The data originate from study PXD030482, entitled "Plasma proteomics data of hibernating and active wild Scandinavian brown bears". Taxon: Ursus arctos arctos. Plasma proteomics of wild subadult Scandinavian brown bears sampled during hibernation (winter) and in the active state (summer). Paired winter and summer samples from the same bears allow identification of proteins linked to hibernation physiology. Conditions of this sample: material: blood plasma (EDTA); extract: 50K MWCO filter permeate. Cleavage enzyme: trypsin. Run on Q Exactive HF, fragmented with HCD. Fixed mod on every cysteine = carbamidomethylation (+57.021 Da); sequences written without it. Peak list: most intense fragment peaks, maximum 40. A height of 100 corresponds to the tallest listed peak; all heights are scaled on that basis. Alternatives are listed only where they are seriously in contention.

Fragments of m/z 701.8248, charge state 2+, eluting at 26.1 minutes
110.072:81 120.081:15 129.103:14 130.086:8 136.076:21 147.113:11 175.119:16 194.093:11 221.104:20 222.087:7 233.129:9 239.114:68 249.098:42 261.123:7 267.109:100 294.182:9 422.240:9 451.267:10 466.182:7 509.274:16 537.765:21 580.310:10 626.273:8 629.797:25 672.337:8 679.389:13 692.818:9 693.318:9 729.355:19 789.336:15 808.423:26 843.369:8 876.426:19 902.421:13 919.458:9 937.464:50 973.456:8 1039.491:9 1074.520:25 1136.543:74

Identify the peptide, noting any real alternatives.
HEPYFGYSGAFK
Reliability: 0.99

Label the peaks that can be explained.
b2 at 267.109 | imm H at 110.072 | y10 at 1136.543 | a2 at 239.114 | b2-H2O at 249.098 | imm Y at 136.076 | y7 at 729.355 | y8 at 876.426 | y5 at 509.274 | imm F at 120.081 | y1-H2O at 129.103 | y1 at 147.113 | y2 at 294.182 | prec-NH3++ at 693.318 | prec-H2O++ at 692.818 | y9 at 1039.491 | y4 at 422.240 | int PY-CO at 233.129 | y1-NH3 at 130.086 | y6 at 672.337 | int PY at 261.123

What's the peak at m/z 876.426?
Assignment for m/z 876.426: y8, i.e. the last 8 residues (FGYSGAFK), charge 1+.

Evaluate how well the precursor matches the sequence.
Theoretical m/z 701.8250; mass error -0.2 ppm.

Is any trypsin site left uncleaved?
No missed sites.